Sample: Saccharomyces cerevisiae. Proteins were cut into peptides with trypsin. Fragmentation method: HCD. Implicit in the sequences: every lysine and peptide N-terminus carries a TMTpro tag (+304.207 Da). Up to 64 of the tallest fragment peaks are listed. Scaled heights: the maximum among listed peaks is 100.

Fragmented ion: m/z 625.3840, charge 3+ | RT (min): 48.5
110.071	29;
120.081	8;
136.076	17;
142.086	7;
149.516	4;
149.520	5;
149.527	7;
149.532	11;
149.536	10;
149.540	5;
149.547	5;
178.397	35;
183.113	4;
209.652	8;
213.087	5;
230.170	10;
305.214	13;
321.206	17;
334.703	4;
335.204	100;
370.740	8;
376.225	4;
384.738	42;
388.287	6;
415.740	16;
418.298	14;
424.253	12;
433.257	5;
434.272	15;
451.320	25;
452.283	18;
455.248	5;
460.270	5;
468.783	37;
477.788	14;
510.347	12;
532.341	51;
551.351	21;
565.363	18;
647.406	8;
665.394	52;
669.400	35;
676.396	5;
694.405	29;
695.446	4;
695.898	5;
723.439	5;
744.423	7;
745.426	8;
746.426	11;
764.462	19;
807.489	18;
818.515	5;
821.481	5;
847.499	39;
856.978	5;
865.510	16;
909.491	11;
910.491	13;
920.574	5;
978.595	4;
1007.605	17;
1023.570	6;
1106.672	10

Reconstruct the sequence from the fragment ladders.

The precursor ion (m/z 625.3840, charge 3+) has a neutral mass of 1873.130 Da.

y series | from C-terminus | start H2O + H+ (19.018):
y1 451.320: +432.302 = K(+304.21)
y2 565.363: +114.043 = N
y3 694.405: +129.042 = E
y4 807.489: +113.084 = L/I
y5 920.574: +113.085 = L/I
y6 1007.605: +87.031 = S
y7 1106.672: +99.067 = V
Gap between the last y ion and the whole peptide (MH+): 767.47 = a stretch of undetermined residues

b series, read from the N-terminus, beginning at a proton (1.007):
b1 418.298: +417.291 = L/I with the terminal +304.21
b2 532.341: +114.043 = N
b3 669.400: +137.059 = H

From b 669.400, y 1106.672 and the neutral mass: 99.07 = V

The matched peptide is LNHVVSLIENK, calculated mass 1873.128 Da. Note that the steps do not separate L from I.

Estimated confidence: near certain, 99%
What each peak is:
- 451.320: y1
- 565.363: y2
- 694.405: y3
- 807.489: y4
- 920.574: y5
- 1007.605: y6
- 1106.672: y7
- 418.298: b1
- 532.341: b2
- 669.400: b3
- 335.204: b3++
- 384.738: b4++
- 434.272: b5++
- 477.788: b6++
- 676.396: y3-H2O
- 376.225: b4-NH3++
- 468.783: b6-H2O++
- 110.071: imm. H
- 305.214: whole tag